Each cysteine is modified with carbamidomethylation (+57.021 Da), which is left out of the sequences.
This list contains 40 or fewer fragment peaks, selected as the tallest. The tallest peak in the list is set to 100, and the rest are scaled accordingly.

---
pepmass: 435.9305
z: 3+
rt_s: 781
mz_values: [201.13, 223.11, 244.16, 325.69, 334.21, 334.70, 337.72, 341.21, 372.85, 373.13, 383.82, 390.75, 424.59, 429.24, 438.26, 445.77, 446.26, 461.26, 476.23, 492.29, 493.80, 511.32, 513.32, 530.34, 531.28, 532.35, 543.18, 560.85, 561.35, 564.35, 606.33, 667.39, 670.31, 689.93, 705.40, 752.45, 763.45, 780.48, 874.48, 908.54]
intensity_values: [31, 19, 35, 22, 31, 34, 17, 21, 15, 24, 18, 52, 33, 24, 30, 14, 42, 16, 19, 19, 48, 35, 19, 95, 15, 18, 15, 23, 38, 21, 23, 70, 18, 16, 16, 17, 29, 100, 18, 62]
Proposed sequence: GQVLQLHNLKR (prob. 99%)
Molecular formula: C57H100N20O15 | Intensity explained: 49% | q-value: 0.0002 | Precursor neutral mass: 1304.770 Da | Residues the ladder does not order: G1-Q2, N8-R11
Peak identities: 530.34 [y4], 667.39 [y5], 334.21 [y5^2], 780.48 [y6], 390.75 [y6^2], 908.54 [y7], 511.32 [y8^2], 341.21 [y8^3], 560.85 [y9^2], 325.69 [y5-17^2], 763.45 [y6-17], 446.26 [y7-17^2], 492.29 [int(LQLH)]

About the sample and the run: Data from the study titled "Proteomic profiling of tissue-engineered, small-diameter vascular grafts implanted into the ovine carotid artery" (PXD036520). Species sampled: Ovis aries. Digestion protease: trypsin. The experiment used timsTOF Pro as its mass spectrometer.